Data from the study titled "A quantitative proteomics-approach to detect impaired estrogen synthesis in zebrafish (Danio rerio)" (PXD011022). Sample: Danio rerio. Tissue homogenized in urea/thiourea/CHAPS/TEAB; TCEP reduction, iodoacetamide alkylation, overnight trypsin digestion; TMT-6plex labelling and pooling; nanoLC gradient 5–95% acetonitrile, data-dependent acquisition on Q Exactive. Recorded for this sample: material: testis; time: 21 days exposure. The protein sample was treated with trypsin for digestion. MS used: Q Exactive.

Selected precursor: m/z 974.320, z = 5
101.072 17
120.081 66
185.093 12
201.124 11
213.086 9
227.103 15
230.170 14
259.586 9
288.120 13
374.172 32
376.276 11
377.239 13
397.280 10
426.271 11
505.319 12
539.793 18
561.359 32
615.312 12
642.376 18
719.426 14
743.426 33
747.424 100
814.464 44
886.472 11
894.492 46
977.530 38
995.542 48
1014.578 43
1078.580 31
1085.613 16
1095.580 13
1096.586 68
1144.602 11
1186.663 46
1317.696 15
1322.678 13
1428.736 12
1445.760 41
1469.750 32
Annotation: 101.072 immonium Q, 120.081 immonium F, 201.124 int. VT, 227.103 int. PE, 230.170 tag ion, 288.120 int. TAD, 374.172 int. PEF, 376.276 y1+, 377.239 b1+, 397.280 int. LVIA, 426.271 int. IALQ, 505.319 y2+, 561.359 b3+, 615.312 int. PEFIQ, 642.376 y3+, 719.426 a5+, 743.426 y4+, 747.424 b5+, 814.464 y5+, 894.492 b6+, 977.530 b7-H2O+, 995.542 b7+, 1014.578 y7+, 1078.580 b8-H2O+, 1085.613 y8+, 1096.586 b8+, 1144.602 y19++, 1186.663 y9+, 1317.696 y10+, 1322.678 b10+, 1428.736 y11-NH3+, 1445.760 y11+, 1469.750 b11+
Candidate: [+229.1629]-FLAGEFTTPEFIQTLVIALQMVTADIETIQMTASLATHEK[+229.1629]
Est. probability: 0.90
Chemical formula: C215[13C]8H358N48[15N]2O66S2 | Share of listed intensity explained: 93% | Bond coverage: 19 of 39 | From protein: Vitellogenin 5 precursor (vtg5, A0A8M1N6R0) | Order not fixed by the main ion series: L2-A3, G4-E5, P9-E10, I12-M21, V22-I29, S34-L35